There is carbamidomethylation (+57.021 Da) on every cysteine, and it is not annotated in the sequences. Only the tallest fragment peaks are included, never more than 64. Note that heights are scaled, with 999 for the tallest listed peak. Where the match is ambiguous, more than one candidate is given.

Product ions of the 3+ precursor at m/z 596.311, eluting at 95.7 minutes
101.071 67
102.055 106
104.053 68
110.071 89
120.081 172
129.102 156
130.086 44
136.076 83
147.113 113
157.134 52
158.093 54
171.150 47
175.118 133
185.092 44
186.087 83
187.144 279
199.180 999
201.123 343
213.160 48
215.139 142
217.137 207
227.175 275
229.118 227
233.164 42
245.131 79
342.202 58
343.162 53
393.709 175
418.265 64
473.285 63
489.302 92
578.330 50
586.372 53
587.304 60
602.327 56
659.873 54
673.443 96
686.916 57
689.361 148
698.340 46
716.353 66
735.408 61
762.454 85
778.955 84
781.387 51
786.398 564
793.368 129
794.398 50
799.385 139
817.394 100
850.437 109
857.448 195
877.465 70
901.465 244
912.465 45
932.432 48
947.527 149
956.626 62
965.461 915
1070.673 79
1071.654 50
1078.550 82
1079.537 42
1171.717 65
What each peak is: immonium Q (101.071), immonium E (102.055), y1-NH3 (158.093), y1 (175.118), a2 (187.144), b2 (215.139), y7(2+) (393.709), y4 (473.285), b6 (587.304), y5 (602.327), y6 (689.361), b7-H2O (698.340), b7 (716.353), b8-H2O (799.385), b8 (817.394), y8 (857.448), b9-H2O (912.465)
Peptide call: TLGSDIETIAPSELGQR (99%)
Formula: C75H127N21O29; Monoisotopic mass: 1785.9109 Da; Bond coverage: 10 of 16; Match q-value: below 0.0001; Precursor neutral mass: 1785.911 Da
Looks chimeric with: VENASLTNGILSVALKR/3 at m/z 595.68, with b2 (229.118), b3 (343.162), y9 (956.626), y10 (1070.673), y11 (1171.717)

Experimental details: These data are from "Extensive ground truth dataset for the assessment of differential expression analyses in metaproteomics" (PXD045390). Digestion enzyme: trypsin. Recorded with HCD fragmentation (instrument: Orbitrap Exploris 480).